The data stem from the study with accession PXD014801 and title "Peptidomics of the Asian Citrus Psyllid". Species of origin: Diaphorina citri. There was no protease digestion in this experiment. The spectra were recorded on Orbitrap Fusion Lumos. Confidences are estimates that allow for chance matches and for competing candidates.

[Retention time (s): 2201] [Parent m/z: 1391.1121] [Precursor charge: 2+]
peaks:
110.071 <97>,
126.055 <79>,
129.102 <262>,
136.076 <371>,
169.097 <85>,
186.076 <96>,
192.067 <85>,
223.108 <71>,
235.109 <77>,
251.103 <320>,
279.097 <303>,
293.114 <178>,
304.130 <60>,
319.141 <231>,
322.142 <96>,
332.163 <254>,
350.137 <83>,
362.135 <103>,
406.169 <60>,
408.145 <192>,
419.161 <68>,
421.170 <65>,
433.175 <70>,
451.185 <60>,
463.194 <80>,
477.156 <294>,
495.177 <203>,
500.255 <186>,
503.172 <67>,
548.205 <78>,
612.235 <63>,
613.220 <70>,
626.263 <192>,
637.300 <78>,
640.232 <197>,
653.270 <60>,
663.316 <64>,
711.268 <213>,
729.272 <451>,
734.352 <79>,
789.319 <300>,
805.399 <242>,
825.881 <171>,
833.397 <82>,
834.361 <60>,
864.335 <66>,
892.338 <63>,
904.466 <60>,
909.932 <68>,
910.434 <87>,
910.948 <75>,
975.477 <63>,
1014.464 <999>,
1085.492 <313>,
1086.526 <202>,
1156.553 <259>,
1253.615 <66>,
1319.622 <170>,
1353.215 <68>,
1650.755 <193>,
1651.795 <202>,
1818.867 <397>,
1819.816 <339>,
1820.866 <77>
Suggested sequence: DYESYAYAPAPYAYAAPKYYGSHY (99%)
PTMs: none; Error: +0.9 ppm; Bonds covered: 16 of 23; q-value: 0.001; Residues the ladder does not order: D1-Y2, Y5-A6, P9-A10, P11-A13, P17-K18, H23-Y24
Assignments: 319.141 is y2, 406.169 is y3, 463.194 is y4, 626.263 is y5, 789.319 is y6, 1014.464 is y8, 1085.492 is y9, 1156.553 is y10, 1319.622 is y11, 1650.755 is y14, 825.881 is y14++, 1818.867 is y16, 909.932 is y16++, 279.097 is b2, 408.145 is b3, 495.177 is b4, 729.272 is b6, 892.338 is b7, 477.156 is b4-H2O, 640.232 is b5-H2O, 711.268 is b6-H2O, 251.103 is a2, 169.097 is internal AP, 235.109 is internal YA, 293.114 is internal YE, 304.130 is internal SYA-H2O, 322.142 is internal SYA, 332.163 is internal YAP, 451.185 is internal ESYA, 637.300 is internal PYAYAA, 663.316 is internal PAPYAY, 110.071 is imm H, 136.076 is imm Y, 910.434 is y16++ M+1